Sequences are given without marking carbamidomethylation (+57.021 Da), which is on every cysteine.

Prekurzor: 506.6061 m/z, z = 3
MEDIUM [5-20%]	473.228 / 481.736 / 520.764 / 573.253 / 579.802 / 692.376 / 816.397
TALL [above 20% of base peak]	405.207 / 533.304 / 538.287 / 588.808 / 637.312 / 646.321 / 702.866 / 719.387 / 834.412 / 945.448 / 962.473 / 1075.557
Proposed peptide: LIDTLQDWKTER
Reliability: 0.99
Modified residues: none; Monoisotopic mass: 1516.7886 Da; Matched intensity: 97%; Neutral mass: 1516.796 Da; Order not fixed by the main ion series: T10-R12
Peaks accounted for:
y3: 405.21
y7-NH3^2: 473.23
y7^2: 481.74
y4: 533.30
y8^2: 538.29
y9-H2O^2: 579.80
y9^2: 588.81
y10-H2O^2: 637.31
y10^2: 646.32
y11^2: 702.87
y5: 719.39
y6-H2O: 816.40
y6: 834.41
y7-NH3: 945.45
y7: 962.47
y8: 1075.56

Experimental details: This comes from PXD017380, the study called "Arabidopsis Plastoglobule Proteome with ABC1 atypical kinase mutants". Sample organism: Arabidopsis thaliana. The study asks how loss of ABC1 atypical kinases changes the protein composition of chloroplast plastoglobules and thylakoids in Arabidopsis. Wild type and null mutants abc1k1, abc1k3 and abc1k6 were grown on soil, and plastoglobule and thylakoid proteins were separated on two gels (biological replicates). Each lane was cut into gel slices and analysed by label-free LC-MS/MS. Protein digestion was performed with trypsin. The instrument used was Q Exactive.